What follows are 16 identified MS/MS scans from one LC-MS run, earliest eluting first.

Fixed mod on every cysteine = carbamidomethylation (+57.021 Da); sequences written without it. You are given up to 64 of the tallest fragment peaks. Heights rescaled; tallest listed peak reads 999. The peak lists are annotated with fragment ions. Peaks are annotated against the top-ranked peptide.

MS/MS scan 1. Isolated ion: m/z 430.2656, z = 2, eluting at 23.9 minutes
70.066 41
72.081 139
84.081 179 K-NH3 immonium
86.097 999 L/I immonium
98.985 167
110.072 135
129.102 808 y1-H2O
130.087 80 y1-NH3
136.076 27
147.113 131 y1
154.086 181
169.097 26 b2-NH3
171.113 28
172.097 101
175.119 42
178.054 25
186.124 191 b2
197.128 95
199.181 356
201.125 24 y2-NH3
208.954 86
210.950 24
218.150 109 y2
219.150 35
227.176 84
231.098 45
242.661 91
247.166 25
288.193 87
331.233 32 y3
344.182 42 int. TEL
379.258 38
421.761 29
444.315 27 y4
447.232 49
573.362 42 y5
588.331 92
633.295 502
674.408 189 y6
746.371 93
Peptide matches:
1. GKTELLAK (prob. 0.99)
Modified residues: none | Explained intensity: 52%

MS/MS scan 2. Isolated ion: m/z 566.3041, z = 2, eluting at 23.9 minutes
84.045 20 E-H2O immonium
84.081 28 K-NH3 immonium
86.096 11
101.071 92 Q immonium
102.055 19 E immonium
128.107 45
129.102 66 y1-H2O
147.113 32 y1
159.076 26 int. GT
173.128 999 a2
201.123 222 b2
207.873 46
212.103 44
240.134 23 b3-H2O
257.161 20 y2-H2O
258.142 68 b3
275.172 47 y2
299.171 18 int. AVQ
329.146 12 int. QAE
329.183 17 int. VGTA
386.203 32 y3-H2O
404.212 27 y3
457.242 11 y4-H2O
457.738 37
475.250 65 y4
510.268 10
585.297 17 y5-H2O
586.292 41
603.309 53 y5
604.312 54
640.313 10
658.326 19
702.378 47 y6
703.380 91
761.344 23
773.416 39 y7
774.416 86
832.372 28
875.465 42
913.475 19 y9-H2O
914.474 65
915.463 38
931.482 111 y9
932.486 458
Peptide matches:
1. TVGTAVQAEQK (prob. 0.99)
Modified residues: none | Explained intensity: 65%

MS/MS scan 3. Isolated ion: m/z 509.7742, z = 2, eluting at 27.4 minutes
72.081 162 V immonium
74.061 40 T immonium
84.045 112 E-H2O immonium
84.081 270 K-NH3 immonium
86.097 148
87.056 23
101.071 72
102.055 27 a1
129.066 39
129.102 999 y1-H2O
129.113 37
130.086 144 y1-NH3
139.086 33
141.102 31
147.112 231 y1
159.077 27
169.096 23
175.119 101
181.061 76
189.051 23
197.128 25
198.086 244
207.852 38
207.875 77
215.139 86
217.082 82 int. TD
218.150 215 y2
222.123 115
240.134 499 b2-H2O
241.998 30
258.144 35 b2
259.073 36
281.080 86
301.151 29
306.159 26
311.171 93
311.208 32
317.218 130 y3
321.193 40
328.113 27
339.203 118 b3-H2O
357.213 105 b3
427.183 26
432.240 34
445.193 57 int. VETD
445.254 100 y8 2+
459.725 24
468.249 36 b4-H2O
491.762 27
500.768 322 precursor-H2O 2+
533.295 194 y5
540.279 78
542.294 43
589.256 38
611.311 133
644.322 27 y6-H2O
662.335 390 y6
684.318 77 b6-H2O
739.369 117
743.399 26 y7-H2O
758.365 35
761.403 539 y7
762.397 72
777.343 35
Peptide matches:
1. EKVETDVAK (prob. 0.99)
Modified residues: none | Explained intensity: 68%

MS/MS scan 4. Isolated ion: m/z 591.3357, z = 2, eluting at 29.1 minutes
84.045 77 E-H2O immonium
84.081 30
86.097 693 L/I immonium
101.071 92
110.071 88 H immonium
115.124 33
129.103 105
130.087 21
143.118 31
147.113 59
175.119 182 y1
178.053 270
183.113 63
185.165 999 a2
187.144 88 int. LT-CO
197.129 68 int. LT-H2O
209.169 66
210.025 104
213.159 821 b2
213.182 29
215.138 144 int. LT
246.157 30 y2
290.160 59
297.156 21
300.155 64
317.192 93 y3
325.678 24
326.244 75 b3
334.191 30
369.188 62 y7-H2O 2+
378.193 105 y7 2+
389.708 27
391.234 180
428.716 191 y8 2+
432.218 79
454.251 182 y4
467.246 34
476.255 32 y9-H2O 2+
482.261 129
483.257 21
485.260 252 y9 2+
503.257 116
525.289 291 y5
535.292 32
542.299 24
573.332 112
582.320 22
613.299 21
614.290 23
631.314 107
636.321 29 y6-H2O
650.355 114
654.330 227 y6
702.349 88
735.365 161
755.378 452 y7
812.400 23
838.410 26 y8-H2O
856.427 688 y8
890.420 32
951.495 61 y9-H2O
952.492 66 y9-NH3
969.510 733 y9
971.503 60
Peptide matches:
1. LVLTTEAHAAR (prob. 0.99)
Modified residues: none | Explained intensity: 73%

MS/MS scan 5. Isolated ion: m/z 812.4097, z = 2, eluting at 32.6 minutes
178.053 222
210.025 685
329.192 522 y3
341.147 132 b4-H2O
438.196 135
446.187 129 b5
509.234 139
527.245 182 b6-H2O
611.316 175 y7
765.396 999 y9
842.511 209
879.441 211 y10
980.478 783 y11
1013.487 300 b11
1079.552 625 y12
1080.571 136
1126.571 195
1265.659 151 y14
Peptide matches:
1. DATASVVTNPGGPGAPGR (prob. 0.90)
Modified residues: none | Explained intensity: 71%

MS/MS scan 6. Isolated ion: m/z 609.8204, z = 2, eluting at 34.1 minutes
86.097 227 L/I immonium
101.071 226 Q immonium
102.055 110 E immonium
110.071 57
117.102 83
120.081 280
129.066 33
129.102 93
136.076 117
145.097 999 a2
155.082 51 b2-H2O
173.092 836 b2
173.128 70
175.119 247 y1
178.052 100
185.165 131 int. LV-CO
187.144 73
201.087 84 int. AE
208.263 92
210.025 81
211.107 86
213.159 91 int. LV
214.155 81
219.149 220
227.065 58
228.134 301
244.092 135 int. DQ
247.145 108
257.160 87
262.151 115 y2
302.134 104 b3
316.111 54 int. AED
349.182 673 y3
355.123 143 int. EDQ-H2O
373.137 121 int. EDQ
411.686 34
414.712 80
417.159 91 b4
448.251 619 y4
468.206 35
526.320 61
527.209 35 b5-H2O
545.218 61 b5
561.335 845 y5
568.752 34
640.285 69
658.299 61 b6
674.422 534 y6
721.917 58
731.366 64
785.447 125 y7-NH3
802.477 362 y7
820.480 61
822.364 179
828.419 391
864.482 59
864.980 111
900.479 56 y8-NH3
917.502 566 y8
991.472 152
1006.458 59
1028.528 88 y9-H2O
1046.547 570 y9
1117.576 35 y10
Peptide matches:
1. TAEDQLLVSSR (prob. 0.99)
Modified residues: none | Explained intensity: 71%

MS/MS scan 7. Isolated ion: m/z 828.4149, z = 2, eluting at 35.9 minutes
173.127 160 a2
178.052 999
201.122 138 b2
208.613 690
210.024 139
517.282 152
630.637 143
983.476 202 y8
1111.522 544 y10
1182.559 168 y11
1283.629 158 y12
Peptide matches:
1. TVATTAGATLTNSYER (prob. 0.90)
Modified residues: none | Explained intensity: 39%

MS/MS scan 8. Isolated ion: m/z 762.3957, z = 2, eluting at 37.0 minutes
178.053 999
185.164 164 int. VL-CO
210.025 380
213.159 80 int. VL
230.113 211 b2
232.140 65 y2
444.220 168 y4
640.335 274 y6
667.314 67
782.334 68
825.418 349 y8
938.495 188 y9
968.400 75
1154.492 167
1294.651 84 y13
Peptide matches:
1. TQAADVLGQPVPDGR (prob. 0.90)
Modified residues: none | Explained intensity: 47%

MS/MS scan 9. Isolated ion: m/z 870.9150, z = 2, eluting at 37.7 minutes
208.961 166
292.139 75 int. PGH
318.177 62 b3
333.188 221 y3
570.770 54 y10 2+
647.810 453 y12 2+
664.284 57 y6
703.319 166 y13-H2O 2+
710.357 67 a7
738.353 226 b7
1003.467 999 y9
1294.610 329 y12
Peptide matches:
1. FGIEPGHPLETDDTGR (prob. 0.90)
Modified residues: none | Explained intensity: 94%

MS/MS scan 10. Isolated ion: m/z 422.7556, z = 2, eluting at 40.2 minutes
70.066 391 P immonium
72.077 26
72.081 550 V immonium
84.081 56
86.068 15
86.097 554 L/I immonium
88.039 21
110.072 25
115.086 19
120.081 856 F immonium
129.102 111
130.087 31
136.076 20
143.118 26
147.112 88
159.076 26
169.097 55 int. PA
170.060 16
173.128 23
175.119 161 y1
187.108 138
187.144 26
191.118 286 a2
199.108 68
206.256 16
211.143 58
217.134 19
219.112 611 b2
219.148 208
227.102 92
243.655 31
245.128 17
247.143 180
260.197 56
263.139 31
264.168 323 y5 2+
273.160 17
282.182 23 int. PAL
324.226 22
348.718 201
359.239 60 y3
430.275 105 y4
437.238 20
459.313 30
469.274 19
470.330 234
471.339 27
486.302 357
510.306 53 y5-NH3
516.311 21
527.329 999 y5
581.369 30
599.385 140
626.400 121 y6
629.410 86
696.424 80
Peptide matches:
1. FAVPALAR (prob. 0.99)
Modified residues: none | Explained intensity: 65%

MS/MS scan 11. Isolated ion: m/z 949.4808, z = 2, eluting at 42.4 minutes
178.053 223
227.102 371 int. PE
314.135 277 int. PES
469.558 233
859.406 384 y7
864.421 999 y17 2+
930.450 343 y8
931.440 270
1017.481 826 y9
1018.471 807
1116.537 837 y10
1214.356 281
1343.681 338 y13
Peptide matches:
1. AVPESAGGLVSAPEEELSR (prob. 0.90)
Modified residues: none | Explained intensity: 71%

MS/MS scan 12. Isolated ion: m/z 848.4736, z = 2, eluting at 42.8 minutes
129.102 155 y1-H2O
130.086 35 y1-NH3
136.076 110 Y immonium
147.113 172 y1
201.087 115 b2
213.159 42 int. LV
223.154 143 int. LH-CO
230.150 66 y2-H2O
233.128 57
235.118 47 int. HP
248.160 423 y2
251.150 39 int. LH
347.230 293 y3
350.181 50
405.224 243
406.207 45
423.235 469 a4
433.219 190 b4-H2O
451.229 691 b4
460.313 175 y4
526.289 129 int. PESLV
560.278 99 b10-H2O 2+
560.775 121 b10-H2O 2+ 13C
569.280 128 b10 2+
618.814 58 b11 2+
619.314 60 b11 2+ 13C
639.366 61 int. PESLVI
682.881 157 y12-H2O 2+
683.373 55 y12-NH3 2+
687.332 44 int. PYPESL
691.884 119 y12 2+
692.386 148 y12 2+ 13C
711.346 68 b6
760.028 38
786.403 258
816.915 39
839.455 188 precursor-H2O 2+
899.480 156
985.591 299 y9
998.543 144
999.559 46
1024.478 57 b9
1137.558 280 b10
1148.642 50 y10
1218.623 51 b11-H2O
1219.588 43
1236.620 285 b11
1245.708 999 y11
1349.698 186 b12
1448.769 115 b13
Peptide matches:
1. EALHPYPESLVIVTK (prob. 0.99)
Modified residues: none | Explained intensity: 86%

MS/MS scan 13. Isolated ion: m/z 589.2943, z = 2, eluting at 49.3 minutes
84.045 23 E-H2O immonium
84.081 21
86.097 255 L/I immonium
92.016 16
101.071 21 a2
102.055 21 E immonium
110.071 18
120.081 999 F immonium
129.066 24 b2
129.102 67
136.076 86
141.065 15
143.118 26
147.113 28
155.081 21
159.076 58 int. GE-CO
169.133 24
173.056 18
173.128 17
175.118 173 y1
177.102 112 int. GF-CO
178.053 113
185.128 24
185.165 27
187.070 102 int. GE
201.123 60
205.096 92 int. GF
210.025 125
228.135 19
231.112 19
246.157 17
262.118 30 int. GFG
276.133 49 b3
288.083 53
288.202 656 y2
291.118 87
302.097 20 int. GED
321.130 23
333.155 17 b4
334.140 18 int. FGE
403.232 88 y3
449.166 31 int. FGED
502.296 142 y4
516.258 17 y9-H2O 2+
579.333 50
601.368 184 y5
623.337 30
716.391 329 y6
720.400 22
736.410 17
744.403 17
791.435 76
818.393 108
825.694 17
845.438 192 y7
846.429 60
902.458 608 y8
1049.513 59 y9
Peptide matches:
1. AGFGEDVVDIR (prob. 0.99)
Modified residues: none | Explained intensity: 77%

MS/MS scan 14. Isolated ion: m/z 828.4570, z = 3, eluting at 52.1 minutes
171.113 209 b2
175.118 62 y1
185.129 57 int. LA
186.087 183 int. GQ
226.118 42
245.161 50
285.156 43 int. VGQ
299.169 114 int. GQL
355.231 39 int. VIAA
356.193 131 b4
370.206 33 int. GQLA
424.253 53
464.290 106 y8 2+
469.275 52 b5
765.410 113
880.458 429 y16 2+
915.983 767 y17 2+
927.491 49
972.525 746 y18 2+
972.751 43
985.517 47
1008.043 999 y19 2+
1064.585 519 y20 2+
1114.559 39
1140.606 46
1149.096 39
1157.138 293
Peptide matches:
1. AVGQLALATETVSEADRIEVIAAR (prob. 0.90)
Modified residues: none | Explained intensity: 85%

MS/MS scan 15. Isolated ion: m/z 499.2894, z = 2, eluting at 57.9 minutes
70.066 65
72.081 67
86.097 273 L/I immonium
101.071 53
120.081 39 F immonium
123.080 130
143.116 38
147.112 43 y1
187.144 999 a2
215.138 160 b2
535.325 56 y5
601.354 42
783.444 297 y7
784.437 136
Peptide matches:
1. TITFAGFLK (prob. 0.90)
Modified residues: none | Explained intensity: 78%

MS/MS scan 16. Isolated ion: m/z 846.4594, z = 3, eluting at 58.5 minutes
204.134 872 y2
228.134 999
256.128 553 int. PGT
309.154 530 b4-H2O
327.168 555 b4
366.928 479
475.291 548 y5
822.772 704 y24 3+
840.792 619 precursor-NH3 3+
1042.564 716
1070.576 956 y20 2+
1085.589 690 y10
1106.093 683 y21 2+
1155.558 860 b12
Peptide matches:
1. APGTAGTETQIQLLAPLREDSAIGK (prob. 0.90)
Modified residues: none | Explained intensity: 78%

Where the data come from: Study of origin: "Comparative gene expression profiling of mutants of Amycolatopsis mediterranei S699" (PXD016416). The analysed material came from Amycolatopsis mediterranei S699. Cells lysed in SDS/DTT buffer with heat-freeze cycles and bead beating, acetone/TCA precipitation, trypsin digestion (in-solution or in-gel), nanoLC C18 reversed-phase with data-dependent MS/MS on an Orbitrap. Sample details: material: cells. Proteolysis was carried out with trypsin. The spectra were recorded on Q Exactive.